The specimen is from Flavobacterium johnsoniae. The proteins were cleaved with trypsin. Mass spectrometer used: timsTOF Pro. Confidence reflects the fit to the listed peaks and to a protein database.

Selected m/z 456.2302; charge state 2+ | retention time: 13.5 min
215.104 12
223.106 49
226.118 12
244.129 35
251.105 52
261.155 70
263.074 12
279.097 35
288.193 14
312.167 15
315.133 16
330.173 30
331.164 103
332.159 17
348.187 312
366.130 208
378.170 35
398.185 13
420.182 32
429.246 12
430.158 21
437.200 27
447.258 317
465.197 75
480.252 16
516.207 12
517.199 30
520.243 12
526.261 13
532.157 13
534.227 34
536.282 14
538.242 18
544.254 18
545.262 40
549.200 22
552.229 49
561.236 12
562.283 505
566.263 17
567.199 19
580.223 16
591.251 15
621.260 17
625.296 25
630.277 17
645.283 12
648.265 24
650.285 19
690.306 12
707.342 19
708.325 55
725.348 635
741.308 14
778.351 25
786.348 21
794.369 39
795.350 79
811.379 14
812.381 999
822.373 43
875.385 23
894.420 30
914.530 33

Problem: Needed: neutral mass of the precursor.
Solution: It is 910.446 Da, since (m/z − 1.00728) × 2 gives that value.

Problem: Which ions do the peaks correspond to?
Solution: 261.155 [y2 +NK]; 348.187 [y3 +S]; 447.258 [y4 +V]; 562.283 [y5 +D]; 725.348 [y6 +Y]; 812.381 [y7 +S]; 465.197 [b4]; 244.129 [y2-NH3]; 330.173 [y3-H2O]; 331.164 [y3-NH3]; 429.246 [y4-H2O]; 545.262 [y5-NH3]; 707.342 [y6-H2O]; 708.325 [y6-NH3]; 794.369 [y7-H2O]; 795.350 [y7-NH3]; 398.185 [y7-NH3²⁺]; 332.159 [b3-H2O]; 437.200 [a4]; 215.104 [int(DV)]; 223.106 [int(SY-CO)]; 251.105 [int(SY)]; 279.097 [int(YD)]; 366.130 [int(SYD)]

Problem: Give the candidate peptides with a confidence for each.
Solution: VSYDVSNK
Posterior probability: 0.99